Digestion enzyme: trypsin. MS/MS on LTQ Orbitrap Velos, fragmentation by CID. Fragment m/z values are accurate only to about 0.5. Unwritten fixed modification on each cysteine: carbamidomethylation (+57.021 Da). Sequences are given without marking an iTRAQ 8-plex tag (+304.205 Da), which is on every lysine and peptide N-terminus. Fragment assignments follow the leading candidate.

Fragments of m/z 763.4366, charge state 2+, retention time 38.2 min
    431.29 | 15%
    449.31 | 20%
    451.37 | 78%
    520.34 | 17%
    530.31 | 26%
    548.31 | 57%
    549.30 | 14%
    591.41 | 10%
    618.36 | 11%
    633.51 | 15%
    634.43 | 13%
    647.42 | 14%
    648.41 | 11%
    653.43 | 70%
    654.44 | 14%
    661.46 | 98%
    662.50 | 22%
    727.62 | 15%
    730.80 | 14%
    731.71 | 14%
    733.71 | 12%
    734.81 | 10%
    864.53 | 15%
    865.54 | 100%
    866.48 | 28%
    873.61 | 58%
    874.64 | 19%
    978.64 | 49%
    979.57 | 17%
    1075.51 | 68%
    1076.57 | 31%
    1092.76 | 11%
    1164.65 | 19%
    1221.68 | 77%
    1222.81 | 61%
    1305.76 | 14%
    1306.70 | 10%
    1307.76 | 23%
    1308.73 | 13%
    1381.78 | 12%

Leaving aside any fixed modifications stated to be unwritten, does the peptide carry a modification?
No, none.

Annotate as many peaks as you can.
451.37 = y_1, 653.43 = y_3, 865.54 = y_5, 978.64 = y_6, 1164.65 = y_8, 449.31 = b_2, 548.31 = b_3, 661.46 = b_4, 873.61 = b_6, 1075.51 = b_8, 431.29 = b_2-H2O, 520.34 = a_3, 633.51 = a_4, 530.31 = b_3-H2O or y_7-H2O^2, 549.30 = b_3 isotope, 654.44 = y_3 isotope, 662.50 = b_4 isotope, 866.48 = y_5 isotope, 874.64 = b_6 isotope, 979.57 = y_6 isotope, 1076.57 = b_8 isotope

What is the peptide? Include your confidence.
  GSVLPDSDK (secure, 99%)

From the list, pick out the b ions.
b2, b3, b4, b6 and b8.

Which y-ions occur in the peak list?
y1, y3, y5, y6 and y8.